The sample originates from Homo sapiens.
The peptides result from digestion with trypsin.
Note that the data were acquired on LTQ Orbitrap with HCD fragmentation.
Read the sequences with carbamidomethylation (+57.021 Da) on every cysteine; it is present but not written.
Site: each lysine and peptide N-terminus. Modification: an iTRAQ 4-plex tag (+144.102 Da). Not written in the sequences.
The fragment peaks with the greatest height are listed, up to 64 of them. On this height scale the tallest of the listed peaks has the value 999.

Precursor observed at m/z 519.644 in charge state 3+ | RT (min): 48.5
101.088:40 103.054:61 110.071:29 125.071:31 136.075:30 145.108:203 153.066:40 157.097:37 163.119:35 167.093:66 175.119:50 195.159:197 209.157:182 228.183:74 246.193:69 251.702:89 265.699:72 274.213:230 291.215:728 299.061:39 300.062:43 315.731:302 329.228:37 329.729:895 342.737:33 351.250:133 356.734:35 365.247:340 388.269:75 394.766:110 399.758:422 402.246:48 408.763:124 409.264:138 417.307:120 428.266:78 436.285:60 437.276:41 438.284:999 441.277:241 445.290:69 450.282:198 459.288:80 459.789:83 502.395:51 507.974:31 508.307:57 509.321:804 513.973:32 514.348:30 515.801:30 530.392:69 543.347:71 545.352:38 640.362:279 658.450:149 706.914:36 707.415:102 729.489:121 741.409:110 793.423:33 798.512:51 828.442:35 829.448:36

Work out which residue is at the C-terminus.
Lysine (K)

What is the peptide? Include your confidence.
KIQASTMAFK
Assignment confidence: almost certain, 99%

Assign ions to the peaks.
438.284: y_2; 329.729: b_3^2+; 509.321: y_3; 291.215: y_1; 399.758: b_5-H2O^2+; 365.247: b_4^2+; 640.362: y_4; 145.108: whole tag; 450.282: b_6-H2O^2+; 209.157: b_1^2+; 658.450: b_3; 408.763: b_5^2+; 729.489: b_4; 417.307: b_1; 741.409: y_5; 459.789: b_6^2+ 13C; 459.288: b_6^2+; 265.699: b_2^2+; 530.392: b_2; 798.512: b_5-H2O; 502.395: a_2; 829.448: y_6 13C; 828.442: y_6; 356.734: b_4-NH3^2+; 513.973: p-NH3^3+; 515.801: b_7-H2O^2+

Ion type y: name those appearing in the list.
y1, y2, y3, y4, y5 and y6.